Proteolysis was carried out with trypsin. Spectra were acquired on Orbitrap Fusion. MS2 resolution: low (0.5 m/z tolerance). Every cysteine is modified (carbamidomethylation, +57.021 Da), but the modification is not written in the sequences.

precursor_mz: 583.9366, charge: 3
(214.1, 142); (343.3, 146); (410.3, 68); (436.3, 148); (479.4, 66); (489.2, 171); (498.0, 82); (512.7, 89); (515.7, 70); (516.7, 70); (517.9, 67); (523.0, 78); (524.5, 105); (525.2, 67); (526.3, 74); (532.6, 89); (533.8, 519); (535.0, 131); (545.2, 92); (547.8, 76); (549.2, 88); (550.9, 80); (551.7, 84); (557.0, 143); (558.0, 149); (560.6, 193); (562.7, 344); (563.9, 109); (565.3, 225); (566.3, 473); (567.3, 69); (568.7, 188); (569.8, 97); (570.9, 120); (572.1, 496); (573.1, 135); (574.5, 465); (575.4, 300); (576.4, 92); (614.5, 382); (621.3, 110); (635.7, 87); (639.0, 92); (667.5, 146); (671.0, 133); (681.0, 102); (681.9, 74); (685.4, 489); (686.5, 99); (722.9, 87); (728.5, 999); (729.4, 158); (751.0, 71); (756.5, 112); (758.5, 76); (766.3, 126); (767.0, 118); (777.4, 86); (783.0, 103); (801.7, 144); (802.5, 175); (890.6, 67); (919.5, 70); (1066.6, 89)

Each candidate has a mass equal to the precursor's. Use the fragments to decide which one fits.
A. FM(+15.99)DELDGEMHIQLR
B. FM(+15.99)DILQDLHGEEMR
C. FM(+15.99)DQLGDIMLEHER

B, peptide FM(+15.99)DILQDLHGEEMR. How many b and y ions match? 6 for A, 13 for B and 5 for C.

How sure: 99%
Assigned peaks: 436.3 -> y7(2+) | 523.0 -> b4 | 558.0 -> y9(2+) | 565.3 -> b9(2+) | 614.5 -> y10(2+) | 621.3 -> y5 | 671.0 -> y11(2+) | 722.9 -> b12(2+) | 728.5 -> y12(2+) | 758.5 -> y6